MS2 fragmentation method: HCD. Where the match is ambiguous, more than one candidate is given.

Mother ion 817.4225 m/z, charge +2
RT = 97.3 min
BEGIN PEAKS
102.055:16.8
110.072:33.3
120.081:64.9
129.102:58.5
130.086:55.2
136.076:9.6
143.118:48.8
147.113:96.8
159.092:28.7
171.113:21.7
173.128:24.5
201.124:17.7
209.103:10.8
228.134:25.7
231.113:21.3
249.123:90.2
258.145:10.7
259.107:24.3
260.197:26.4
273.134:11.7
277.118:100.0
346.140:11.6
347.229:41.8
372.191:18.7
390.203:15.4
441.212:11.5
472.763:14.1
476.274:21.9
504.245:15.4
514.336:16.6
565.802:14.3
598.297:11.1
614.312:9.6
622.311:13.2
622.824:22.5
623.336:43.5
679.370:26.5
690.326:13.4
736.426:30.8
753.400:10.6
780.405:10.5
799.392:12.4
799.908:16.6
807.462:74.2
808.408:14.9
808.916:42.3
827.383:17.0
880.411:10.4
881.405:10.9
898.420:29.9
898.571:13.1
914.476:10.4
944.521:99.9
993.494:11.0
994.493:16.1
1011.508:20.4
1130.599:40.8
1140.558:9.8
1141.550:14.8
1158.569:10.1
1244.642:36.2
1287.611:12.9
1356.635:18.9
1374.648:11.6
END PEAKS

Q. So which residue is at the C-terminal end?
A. K, lysine.

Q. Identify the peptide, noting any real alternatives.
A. EFLNWHALFESIK (99%)

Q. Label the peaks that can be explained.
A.
| m/z | ion |
|---|---|
| 147.113 | y1 |
| 260.197 | y2 |
| 347.229 | y3 |
| 476.274 | y4 |
| 623.336 | y5 |
| 736.426 | y6 |
| 807.462 | y7 |
| 944.521 | y8 |
| 472.763 | y8^2+ |
| 1130.599 | y9 |
| 565.802 | y9^2+ |
| 1244.642 | y10 |
| 622.824 | y10^2+ |
| 679.370 | y11^2+ |
| 277.118 | b2 |
| 390.203 | b3 |
| 504.245 | b4 |
| 690.326 | b5 |
| 827.383 | b6 |
| 898.420 | b7 |
| 1011.508 | b8 |
| 1158.569 | b9 |
| 1287.611 | b10 |
| 1374.648 | b11 |
| 129.102 | y1-18 |
| 130.086 | y1-17 |
| 614.312 | y10-17^2+ |
| 259.107 | b2-18 |
| 372.191 | b3-18 |
| 880.411 | b7-18 |
| 993.494 | b8-18 |
| 1140.558 | b9-18 |
| 1141.550 | b9-17 |
| 1356.635 | b11-18 |
| 102.055 | a1 |
| 249.123 | a2 |
| 799.392 | a6 |
| 808.916 | precursor-17^2+ |
| 173.128 | int(SI-28) |
| 201.124 | int(SI) |
| 209.103 | int(HA) |
| 228.134 | int(LN) |
| 110.072 | Imm-H |
| 120.081 | Imm-F |
| 159.092 | Imm-W |

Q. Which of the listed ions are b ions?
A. b2, b3, b4, b5, b6, b7, b8, b9, b10 and b11.

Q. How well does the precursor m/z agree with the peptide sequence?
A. The m/z should be 817.4223 in theory, so the error is +0.3 ppm.